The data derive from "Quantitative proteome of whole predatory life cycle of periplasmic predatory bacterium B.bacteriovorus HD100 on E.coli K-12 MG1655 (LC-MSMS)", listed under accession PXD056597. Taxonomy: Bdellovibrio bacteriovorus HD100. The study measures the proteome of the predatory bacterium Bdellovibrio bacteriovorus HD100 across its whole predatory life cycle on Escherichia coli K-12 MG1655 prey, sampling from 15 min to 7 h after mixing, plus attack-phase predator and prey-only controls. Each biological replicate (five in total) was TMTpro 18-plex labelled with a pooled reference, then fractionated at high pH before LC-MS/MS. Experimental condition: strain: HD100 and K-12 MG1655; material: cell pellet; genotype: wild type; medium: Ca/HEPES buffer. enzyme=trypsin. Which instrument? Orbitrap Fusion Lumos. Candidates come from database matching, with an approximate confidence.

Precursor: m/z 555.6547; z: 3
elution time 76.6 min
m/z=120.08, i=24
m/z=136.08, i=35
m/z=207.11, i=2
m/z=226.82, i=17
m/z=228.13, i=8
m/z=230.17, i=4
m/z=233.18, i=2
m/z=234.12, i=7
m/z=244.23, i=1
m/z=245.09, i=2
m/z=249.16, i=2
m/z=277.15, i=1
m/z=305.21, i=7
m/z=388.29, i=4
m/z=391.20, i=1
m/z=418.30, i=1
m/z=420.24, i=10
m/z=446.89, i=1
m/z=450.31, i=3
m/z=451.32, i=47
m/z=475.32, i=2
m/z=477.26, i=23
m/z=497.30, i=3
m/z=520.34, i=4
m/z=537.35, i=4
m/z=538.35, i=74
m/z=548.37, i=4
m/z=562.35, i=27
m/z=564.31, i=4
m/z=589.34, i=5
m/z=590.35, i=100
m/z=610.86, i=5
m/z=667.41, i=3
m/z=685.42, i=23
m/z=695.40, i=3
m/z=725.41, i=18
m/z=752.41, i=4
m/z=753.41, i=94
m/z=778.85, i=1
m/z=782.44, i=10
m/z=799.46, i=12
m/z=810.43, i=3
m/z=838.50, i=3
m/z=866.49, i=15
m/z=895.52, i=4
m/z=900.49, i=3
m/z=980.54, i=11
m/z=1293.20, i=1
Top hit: [TMTpro]-DGLYLNFSK[TMTpro] (99%)
Elemental formula: C65[13C]14H123N13[15N]4O21 | Precursor error: -0.5 ppm | Cleavages seen: 8 of 8 | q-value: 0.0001
Ions assigned:
mz,ion
120.08,Imm-F
136.08,Imm-Y
228.13,LN internal
249.16,LY-28 internal
277.15,LY internal
305.21,whole tag
391.20,YLN internal
420.24,b1
451.32,y1
477.26,b2
520.34,y2-18
538.35,y2
562.35,a3
590.35,b3
667.41,y3-18
685.42,y3
725.41,a4
753.41,b4
782.44,y4-17
799.46,y4
838.50,a5
866.49,b5
895.52,y5-17
980.54,b6